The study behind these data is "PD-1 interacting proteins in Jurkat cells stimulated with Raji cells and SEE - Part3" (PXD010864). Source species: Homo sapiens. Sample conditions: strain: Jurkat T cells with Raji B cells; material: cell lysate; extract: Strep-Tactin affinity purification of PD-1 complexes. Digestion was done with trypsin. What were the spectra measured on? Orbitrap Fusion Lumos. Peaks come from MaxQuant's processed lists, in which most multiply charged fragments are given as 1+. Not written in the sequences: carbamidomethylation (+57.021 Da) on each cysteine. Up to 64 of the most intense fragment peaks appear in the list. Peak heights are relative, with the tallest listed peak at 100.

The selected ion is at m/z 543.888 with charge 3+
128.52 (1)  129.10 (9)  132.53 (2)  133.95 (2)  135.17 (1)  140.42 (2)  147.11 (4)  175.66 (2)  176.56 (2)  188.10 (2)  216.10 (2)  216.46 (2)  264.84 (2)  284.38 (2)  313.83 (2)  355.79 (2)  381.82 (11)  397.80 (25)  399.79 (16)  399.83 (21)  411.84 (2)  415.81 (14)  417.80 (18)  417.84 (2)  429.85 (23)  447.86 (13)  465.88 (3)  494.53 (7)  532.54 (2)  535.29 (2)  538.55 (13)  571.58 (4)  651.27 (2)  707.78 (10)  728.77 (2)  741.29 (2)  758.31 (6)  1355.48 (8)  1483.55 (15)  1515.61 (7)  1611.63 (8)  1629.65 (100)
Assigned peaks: none
Leading candidate: unassigned